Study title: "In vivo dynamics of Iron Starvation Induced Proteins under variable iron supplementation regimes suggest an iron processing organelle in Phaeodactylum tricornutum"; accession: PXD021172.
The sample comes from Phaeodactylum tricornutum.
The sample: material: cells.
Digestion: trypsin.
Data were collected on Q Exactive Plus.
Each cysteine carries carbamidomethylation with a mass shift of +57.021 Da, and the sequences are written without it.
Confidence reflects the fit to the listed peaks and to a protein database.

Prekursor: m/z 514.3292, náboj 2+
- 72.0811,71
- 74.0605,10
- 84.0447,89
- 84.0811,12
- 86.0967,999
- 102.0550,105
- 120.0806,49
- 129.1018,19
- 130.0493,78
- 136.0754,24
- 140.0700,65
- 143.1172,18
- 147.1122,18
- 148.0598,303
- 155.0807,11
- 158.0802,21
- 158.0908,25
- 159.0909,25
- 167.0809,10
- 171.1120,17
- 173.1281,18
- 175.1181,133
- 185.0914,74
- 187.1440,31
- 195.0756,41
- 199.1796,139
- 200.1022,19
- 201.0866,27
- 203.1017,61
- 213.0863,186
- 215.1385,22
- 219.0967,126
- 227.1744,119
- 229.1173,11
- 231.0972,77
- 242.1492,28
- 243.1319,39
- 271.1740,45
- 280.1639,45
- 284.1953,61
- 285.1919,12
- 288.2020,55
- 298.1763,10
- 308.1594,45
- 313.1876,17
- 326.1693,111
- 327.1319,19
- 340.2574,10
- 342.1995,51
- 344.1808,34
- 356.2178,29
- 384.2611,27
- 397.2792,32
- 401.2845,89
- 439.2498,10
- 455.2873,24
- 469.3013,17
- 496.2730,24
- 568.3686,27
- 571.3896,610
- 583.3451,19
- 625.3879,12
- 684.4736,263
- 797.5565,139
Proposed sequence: ETLLGLILR
Confidence in the match: firm, 99%
Mods: none
Formula: C47H86N12O13
Monoisotopic mass: 1026.6437 Da
Precursor mass error: +0.1 ppm
Bonds covered: 6 of 8
From protein: RING-type E3 ubiquitin transferase (hUfd2, B7FZ62)
Position in protein: 447-455
Taxon: Phaeodactylum tricornutum
Precursor neutral mass: 1026.644 Da
Order not shown by the fragments: E1-T2, G5-L6
Fragment annotation:
mz,ion
74.0605,imm(T)
84.0447,imm(E-H2O)
86.0967,imm(L/I)
102.0550,a1
143.1172,int. LG-CO
158.0908,y1-NH3
171.1120,int. LG
175.1181,y1
187.1440,int. TL-CO
199.1796,int. LL-CO
203.1017,a2
213.0863,b2-H2O
215.1385,int. TL
227.1744,int. LL
231.0972,b2
271.1740,y2-NH3
284.1953,int. LLG
288.2020,y2
326.1693,b3-H2O
340.2574,int. LIL
344.1808,b3
384.2611,y3-NH3
397.2792,int. LLGL
401.2845,y3
439.2498,b4-H2O
496.2730,b5-H2O
571.3896,y5
684.4736,y6
797.5565,y7